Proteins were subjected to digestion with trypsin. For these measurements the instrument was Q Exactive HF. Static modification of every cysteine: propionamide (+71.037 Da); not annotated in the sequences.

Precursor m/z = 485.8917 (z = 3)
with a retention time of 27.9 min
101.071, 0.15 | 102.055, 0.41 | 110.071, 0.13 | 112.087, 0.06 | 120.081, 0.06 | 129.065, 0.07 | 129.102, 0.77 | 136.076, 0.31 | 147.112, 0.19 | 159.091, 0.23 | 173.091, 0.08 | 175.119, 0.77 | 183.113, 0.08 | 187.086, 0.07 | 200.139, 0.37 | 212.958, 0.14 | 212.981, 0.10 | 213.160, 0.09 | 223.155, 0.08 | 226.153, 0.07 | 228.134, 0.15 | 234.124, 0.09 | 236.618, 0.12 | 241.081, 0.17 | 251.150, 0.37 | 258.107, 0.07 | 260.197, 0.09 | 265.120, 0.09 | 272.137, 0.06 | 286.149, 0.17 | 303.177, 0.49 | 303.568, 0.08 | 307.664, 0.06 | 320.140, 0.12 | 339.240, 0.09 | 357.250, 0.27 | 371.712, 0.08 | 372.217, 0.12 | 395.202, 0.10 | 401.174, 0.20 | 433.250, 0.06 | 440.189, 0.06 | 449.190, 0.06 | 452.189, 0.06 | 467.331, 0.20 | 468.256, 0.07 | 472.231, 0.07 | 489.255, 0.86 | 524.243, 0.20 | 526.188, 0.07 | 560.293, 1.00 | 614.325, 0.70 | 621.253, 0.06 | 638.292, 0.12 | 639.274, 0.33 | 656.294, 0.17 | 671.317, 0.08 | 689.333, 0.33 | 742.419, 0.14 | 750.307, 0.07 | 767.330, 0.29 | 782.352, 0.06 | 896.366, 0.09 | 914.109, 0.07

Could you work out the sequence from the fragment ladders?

Charge 3+ and m/z 485.8917 put the neutral mass of the precursor at 1454.653 Da.

In the y series, reading runs from the C-terminus and begins at water plus a proton (19.018):
y1 175.119: +156.101 = R
y2 303.177: +128.058 = Q
y3 489.255: +186.078 = W
y4 560.293: +71.038 = A
y5 689.333: +129.040 = E
Interval from the last y ion to the full peptide (MH+): 766.33 = an unread stretch

Beginning at a proton (1.007), read the b ions from the N-terminus:
b2 251.150: +250.143 = tentatively H + L/I, order unknown
b4 395.202: +144.052 = tentatively G + S, order unknown
b5 524.243: +129.041 = E
b6 639.274: +115.031 = D
b7 767.330: +128.056 = Q
b8 896.366: +129.036 = E

So far the sequence reads [gap 250.143][gap 144.052]EDQEAWQR, with masses in place of the unread parts.

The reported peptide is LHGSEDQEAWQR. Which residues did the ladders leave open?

250.143: LH, 250.143 by calculation
144.052: GS, 144.053 by calculation
Whole peptide: calculated 1454.654 Da, measured 1454.653.

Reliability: very strong
Annotation: imm. Q = 101.07; imm. E = 102.06; imm. H = 110.07; imm. R-NH3 = 112.09; imm. W = 159.09; y(1) = 175.12; a(2) = 223.16; y(3)-NH3++ = 236.62; b(2) = 251.15; int QE = 258.11; y(4)-NH3++ = 272.14; y(2)-NH3 = 286.15; y(2) = 303.18; b(6)++ = 320.14; b(4) = 395.20; y(3)-NH3 = 472.23; y(3) = 489.26; b(5) = 524.24; y(4) = 560.29; b(6)-H2O = 621.25; b(6) = 639.27; y(5)-H2O = 671.32; y(5) = 689.33; b(7)-NH3 = 750.31; b(7) = 767.33; b(8) = 896.37